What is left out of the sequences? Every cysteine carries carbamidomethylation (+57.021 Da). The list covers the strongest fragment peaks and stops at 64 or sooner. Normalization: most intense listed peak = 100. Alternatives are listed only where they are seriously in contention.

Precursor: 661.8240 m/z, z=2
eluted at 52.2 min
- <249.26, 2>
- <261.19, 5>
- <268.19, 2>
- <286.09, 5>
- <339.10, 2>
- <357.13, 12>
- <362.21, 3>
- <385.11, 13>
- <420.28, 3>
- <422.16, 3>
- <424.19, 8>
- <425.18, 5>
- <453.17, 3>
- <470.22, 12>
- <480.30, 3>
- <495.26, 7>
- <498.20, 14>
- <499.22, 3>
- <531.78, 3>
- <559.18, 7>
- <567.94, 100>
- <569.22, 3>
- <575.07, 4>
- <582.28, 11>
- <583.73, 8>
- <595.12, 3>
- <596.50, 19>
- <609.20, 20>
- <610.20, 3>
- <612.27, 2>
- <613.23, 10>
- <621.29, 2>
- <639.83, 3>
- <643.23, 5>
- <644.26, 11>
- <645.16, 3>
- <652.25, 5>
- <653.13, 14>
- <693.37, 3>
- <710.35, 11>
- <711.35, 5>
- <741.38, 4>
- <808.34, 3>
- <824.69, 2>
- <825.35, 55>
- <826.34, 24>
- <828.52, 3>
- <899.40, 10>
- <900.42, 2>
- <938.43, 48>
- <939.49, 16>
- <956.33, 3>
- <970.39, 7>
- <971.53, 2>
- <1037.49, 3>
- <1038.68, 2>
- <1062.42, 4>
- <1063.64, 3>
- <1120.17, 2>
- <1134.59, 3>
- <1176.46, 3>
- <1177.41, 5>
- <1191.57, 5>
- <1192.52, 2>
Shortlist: {"MGPVIDQSAYNK": "99%"}
PTMs: none; Molecular formula: C57H91N15O19S; Precursor mass error: -0.1 ppm; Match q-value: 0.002; Protein: 1-pyrroline-5-carboxylate dehydrogenase (rocA, A0A7V9ZA40); Taxon: Thermaerobacillus caldiproteolyticus; Neutral mass: 1321.633 Da; Cleavage: one end was not made by the enzyme; Order taken from the database: none
Peak identities: 261.19 y2; 268.19 b3-H2O; 286.09 b3; 357.13 a4; 385.11 b4; 424.19 y3; 470.22 a5; 480.30 b5-H2O; 495.26 y4; 498.20 b5; 499.22 b5 M+1; 567.94 y10++; 582.28 y5; 596.50 y11++; 613.23 b6; 653.13 parent-H2O++; 693.37 y6-NH3; 710.35 y6; 711.35 y6 M+1; 741.38 b7; 808.34 y7-NH3; 825.35 y7; 826.34 y7 M+1; 828.52 b8; 899.40 b9; 900.42 b9 M+1; 938.43 y8; 939.49 y8 M+1; 1037.49 y9; 1038.68 y9 M+1; 1062.42 b10; 1134.59 y10; 1176.46 b11; 1191.57 y11; 1192.52 y11 M+1

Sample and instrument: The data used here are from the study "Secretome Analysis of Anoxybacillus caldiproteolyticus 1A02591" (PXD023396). The sample under study is from Thermaerobacillus caldiproteolyticus. Sample conditions: strain: 1A02591; material: culture supernatant (secretome); medium: casein medium (0.3% casein, 0.2% yeast extract, artificial seawater, pH 7.5); time: 12 h growth at 55°C; extract: TCA/acetone precipitated proteins, trypsin digest; genome: JAEILW000000000. Peptides were produced with trypsin as the protease. The peptide ions were fragmented by CID; the mass spectrometer was LTQ Orbitrap Elite. Fragment m/z values are accurate only to about 0.5.